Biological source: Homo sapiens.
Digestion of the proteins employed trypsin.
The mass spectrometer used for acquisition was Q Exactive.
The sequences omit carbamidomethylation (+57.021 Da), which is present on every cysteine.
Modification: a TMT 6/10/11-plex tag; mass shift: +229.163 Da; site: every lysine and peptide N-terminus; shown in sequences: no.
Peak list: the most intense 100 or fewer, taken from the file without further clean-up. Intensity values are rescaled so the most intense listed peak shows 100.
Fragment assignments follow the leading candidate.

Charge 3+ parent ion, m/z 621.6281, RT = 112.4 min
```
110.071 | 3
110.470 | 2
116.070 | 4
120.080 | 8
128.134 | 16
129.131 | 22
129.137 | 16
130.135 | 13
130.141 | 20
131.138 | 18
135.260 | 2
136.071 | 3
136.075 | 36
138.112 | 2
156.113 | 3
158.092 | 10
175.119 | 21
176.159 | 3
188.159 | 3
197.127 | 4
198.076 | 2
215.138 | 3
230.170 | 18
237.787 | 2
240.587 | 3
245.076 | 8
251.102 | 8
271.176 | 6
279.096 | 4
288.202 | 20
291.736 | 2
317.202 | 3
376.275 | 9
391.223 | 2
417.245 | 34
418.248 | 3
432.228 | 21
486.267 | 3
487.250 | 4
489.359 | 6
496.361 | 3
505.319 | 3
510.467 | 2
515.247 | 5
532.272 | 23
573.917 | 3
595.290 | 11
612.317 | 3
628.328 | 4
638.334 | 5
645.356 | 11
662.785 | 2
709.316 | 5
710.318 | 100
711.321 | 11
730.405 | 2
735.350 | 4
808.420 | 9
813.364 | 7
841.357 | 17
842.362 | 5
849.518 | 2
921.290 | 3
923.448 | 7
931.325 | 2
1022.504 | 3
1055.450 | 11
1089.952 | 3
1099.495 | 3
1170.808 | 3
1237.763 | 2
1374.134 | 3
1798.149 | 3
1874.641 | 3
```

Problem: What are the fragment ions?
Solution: 175.119 -> y(1) +R; 288.202 -> y(2) +L; 417.245 -> y(3) +E; 532.272 -> y(4) +N(deam); 645.356 -> y(5) +L; 808.420 -> y(6) +Y; 923.448 -> y(7) +D; 1022.504 -> y(8) +V; 317.202 -> b(1) +S; 432.228 -> b(2) +D; 595.290 -> b(3) +Y; 710.318 -> b(4) +D; 841.357 -> b(5) +M; 1055.450 -> b(7) +VD; 158.092 -> y(1)-17; 271.176 -> y(2)-17; 515.247 -> y(4)-17; 628.328 -> y(5)-17; 813.364 -> a(5); 245.076 -> int(N(deam)E); 251.102 -> int(DY-28); 279.096 -> int(DY); 136.075 -> imm Y; 230.170 -> cleaved tag; 128.134 -> reporter; 129.131 -> reporter; 129.137 -> reporter; 130.135 -> reporter; 130.141 -> reporter; 131.138 -> reporter; 418.248 -> y(3) iso1; 711.321 -> b(4) iso1; 842.362 -> b(5) iso1

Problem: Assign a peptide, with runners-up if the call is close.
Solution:
* SDYDMVDYLN(deam)ELR (prob. 0.99)